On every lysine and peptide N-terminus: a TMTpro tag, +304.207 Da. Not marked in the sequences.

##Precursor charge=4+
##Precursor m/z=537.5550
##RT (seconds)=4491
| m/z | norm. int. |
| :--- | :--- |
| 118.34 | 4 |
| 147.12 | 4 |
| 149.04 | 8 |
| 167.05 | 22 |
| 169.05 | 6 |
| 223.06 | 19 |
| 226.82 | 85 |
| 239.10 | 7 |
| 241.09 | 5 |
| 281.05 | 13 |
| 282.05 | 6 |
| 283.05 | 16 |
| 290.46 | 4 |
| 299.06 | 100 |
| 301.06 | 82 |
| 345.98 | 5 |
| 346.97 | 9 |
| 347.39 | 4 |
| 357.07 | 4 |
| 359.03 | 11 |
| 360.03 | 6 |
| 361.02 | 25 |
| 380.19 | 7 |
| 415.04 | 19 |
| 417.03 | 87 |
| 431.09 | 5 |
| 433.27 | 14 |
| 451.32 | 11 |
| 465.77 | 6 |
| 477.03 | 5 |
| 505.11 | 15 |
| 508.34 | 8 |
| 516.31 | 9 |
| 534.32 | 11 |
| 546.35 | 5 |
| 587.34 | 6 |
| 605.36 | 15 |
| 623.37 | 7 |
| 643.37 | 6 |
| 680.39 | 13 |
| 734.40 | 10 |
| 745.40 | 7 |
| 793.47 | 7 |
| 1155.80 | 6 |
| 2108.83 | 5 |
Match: GATAEQLLEHLGN(+0.98)GK, 99%
PTMs: deamidation on N13; Molecular formula: C81[13C]14H157N21[15N]4O30; Monoisotopic mass: 2146.1879 Da; Mass error: +1.4 ppm; Share of listed intensity explained: 16%; Bond coverage: 11 of 14; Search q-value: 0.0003; Neutral mass: 2146.191 Da; Order taken from the database: G1-A2, L7-E9
Annotated peaks:
  605.36 b4
  433.27 b2
  680.39 y4
  451.32 y1
  534.32 b3
  734.40 b5
  516.31 b3-H2O
  508.34 y2
  793.47 y5
  623.37 y3
  643.37 y9++
  465.77 y6++

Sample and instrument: Proteolysis was carried out with trypsin. Spectra were acquired on Orbitrap Fusion Lumos.